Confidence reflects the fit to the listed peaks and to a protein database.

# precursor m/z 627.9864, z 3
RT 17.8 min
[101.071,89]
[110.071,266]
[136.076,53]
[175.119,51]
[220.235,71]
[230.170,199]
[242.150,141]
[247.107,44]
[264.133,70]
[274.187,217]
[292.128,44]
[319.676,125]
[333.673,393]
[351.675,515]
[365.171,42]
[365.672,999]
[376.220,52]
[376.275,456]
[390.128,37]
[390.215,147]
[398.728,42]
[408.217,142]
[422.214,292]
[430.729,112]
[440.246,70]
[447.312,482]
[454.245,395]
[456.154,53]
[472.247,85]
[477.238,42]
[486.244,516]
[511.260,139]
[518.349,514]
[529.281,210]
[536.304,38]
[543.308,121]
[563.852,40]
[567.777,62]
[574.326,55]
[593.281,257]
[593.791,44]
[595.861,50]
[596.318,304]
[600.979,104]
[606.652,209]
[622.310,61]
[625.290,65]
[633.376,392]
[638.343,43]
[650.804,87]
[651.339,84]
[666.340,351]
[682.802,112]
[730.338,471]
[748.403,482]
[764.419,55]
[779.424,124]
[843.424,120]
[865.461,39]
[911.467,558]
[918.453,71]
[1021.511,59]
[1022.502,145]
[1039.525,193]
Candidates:
1. (+229.16)-M(+15.99)TDHIQYDDAAK(+229.16) - 0.99
Mods: a TMT 6/10/11-plex tag on the N-terminus, oxidation on M1 and a TMT 6/10/11-plex tag on K12
Molecular formula: C75[13C]8H130N18[15N]2O27S
Precursor error: +1.6 ppm
Matched intensity: 69%
Bonds covered: 9 of 11
Protein: Methylthioribose-1-phosphate isomerase (mtnA, A0A6P1ZH20)
Position in protein: 1-12
Protein's organism: Oceanidesulfovibrio marinus
Precursor neutral mass: 1880.937 Da
Ions assigned:
101.071  Imm-Q
110.071  Imm-H
136.076  Imm-Y
230.170  cleaved tag
242.150  internal IQ
264.133  internal QY-CO
292.128  internal QY
365.672  b4²⁺
376.275  y1
422.214  b5²⁺
447.312  y2
477.238  b6-H2O²⁺
486.244  b6²⁺
511.260  y7-H2O²⁺
518.349  y3
529.281  b3-CH4SO
567.777  b7²⁺
593.281  b3
606.652  precursor-CH4SO³⁺
622.310  precursor-NH3³⁺
625.290  b8²⁺
633.376  y4
666.340  b4-CH4SO
682.802  b9²⁺
730.338  b4
748.403  y5
779.424  b5-CH4SO
843.424  b5
911.467  y6
1021.511  y7-H2O
1022.502  y7-NH3
1039.525  y7

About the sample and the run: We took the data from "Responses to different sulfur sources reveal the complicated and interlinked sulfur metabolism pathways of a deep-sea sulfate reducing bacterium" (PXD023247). Sampled organism(s): Oceanidesulfovibrio marinus. The protease used was trypsin. Setup: Q Exactive Plus, HCD.